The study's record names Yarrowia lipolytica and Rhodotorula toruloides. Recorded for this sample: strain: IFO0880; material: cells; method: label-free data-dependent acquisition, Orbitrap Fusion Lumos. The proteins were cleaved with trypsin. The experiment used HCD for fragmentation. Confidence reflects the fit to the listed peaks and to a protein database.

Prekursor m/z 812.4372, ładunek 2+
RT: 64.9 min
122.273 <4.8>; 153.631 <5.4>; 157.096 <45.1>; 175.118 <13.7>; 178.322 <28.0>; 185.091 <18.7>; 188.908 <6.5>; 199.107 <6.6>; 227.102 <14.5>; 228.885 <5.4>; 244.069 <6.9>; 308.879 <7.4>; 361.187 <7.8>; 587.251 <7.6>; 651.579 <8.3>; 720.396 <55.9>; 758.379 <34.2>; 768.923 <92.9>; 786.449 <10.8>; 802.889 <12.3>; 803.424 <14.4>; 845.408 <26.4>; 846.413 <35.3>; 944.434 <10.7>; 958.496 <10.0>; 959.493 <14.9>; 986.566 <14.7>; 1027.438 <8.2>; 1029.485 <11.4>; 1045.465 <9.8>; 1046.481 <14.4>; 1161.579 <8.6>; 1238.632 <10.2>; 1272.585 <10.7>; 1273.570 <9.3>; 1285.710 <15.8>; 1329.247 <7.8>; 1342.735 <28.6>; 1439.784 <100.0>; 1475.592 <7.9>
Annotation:
157.096,a2
175.118,y1
185.091,b2
199.107,PT internal
361.187,y3
720.396,y15^2+
768.923,y16^2+
786.449,y8
803.424,prec-18^2+
986.566,y10
1285.710,y13
1342.735,y14
1439.784,y15
Candidates, best first:
1) SPPGPTTSLGAIALGER (99%)
PTMs: none | Chemical formula: C70H118N20O24 | Mass error: -1.8 ppm | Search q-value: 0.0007 | Residues the ladder does not order: P5-T7, S8-L9, G10-L14, G15-E16